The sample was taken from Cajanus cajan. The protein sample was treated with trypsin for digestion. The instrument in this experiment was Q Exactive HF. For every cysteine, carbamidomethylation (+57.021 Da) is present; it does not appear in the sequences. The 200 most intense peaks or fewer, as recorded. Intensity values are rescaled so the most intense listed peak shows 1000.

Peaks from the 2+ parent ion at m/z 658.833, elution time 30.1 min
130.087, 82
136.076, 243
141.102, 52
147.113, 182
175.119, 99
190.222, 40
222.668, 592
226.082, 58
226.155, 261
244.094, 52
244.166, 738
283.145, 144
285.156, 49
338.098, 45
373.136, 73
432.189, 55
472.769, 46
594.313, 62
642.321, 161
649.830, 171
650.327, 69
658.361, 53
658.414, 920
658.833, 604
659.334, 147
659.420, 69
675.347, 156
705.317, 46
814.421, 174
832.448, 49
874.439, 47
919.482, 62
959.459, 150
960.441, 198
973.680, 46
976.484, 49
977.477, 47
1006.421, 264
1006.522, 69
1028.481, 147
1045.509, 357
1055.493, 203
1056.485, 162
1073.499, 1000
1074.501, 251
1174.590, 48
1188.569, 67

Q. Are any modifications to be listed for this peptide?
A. No, none to report.

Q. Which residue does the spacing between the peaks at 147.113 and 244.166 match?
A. The gap comes to 97.053. The residue that fits is proline (P), residue mass 97.053.

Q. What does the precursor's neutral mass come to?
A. In daltons, 1315.651, from (m/z − 1.00728) × 2.

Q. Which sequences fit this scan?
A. ENEIRPYGNPK
Assignment confidence: near certain, 99%

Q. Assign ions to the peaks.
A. y1-NH3+ (130.09); imm(Y) (136.08); y1+ (147.11); b2-H2O+ (226.08); y2-H2O+ (226.16); b2+ (244.09); y2+ (244.17); b3+ (373.14); int(PYGN) (432.19); y8++ (472.77); y10++ (594.31); b5+ (642.32); parent-H2O++ (649.83); parent-H2O++ iso1 (650.33); parent++ (658.83); parent++ iso1 (659.33); y6+ (675.35); y7-NH3+ (814.42); b8+ (959.46); a9+ (1045.51); b9-H2O+ (1055.49); b9+ (1073.50); b9+ iso1 (1074.50)

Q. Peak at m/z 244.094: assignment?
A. m/z 244.094 is b2+: the first 2 residues (EN), charge 1+.

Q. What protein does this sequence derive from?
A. glutamate synthase (ferredoxin) (KK1_032080, A0A151RUY7), residues 361 to 371.